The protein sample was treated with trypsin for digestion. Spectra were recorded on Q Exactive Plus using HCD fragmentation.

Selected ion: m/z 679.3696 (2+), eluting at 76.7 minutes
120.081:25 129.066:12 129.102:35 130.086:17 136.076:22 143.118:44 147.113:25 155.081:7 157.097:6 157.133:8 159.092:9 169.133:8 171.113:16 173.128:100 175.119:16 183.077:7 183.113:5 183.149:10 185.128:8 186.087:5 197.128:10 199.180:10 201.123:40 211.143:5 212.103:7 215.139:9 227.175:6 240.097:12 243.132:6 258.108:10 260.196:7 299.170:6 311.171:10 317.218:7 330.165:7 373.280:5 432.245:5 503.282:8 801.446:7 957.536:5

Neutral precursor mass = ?
Subtract 1.00728 from the m/z and multiply the result by 2: 1356.725 Da.

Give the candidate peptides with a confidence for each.
SLEAGVNALADAVK, probability 0.99

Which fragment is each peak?
* 129.102 = y1-H2O
* 130.086 = y1-NH3
* 147.113 = y1
* 173.128 = a2
* 183.113 = b2-H2O
* 201.123 = b2
* 240.097 = int. EAG-H2O
* 258.108 = int. EAG
* 299.170 = int. NAL
* 317.218 = y3
* 330.165 = b3
* 432.245 = y4
* 503.282 = y5
* 801.446 = y8
* 957.536 = y10

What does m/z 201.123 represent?
The ion b2 gives the peak at m/z 201.123; it corresponds to the first 2 residues (SL), charge 1+.

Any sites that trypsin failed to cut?
No site was missed.

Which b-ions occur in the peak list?
b2 and b3.